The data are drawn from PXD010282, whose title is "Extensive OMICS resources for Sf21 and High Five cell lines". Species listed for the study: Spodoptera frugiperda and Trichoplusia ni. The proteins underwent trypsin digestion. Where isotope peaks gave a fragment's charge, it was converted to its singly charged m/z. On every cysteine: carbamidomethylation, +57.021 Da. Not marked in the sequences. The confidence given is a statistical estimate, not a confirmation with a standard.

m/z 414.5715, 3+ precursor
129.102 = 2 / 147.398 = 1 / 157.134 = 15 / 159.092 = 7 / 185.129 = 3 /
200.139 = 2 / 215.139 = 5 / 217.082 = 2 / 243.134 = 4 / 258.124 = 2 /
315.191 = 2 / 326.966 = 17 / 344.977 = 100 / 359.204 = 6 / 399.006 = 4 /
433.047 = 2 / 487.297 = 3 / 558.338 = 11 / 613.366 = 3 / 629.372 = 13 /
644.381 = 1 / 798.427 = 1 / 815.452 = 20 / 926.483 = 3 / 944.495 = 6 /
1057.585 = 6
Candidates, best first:
  AILEWAAKPSR | confident
Modifications: none | Formula: C57H92N16O15 | Matched intensity: 45% | Bond coverage: 7 of 10 | Precursor neutral mass: 1240.693 Da | Stretches of unproven order: A1-I2, P9-R11
Marked peaks: 157.134 (a2), 159.092 (imm W), 185.129 (b2), 200.139 (AK internal), 215.139 (LE-CO internal), 243.134 (LE internal), 258.124 (WA internal), 315.191 (y6^2+), 359.204 (y3), 487.297 (y4), 558.338 (y5), 629.372 (y6), 798.427 (y7-NH3), 815.452 (y7), 926.483 (y8-H2O), 944.495 (y8), 1057.585 (y9)